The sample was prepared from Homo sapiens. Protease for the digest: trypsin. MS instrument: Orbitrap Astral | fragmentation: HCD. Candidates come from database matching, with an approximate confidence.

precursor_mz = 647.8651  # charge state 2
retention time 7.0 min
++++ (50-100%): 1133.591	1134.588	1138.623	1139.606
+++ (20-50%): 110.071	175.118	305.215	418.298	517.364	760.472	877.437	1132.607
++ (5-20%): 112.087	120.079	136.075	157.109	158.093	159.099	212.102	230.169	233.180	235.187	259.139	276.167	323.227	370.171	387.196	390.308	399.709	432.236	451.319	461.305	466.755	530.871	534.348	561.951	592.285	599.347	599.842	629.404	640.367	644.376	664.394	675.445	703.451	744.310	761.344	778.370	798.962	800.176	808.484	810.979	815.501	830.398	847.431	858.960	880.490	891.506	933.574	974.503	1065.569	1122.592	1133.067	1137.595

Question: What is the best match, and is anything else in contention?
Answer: [TMTpro]-IVWGMQTR (99%)

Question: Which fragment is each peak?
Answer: 112.087 = imm R-NH3; 157.109 = y1-H2O; 158.093 = y1-NH3; 175.118 = y1; 259.139 = y2-NH3; 276.167 = y2; 305.215 = tag ion; 387.196 = y3-NH3; 390.308 = a1; 418.298 = b1; 517.364 = b2; 592.285 = y5; 675.445 = a3; 703.451 = b3; 760.472 = b4; 761.344 = y6-NH3; 778.370 = y6; 877.437 = y7; 891.506 = b5

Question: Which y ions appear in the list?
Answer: y1, y2, y5, y6 and y7.

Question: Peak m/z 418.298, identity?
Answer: Ion: b1. m/z: 418.298. Corresponds to the first residue (I), charge 1+.

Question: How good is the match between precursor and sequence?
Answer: The theoretical value, m/z 647.8667, yields a relative error of -2.4 ppm.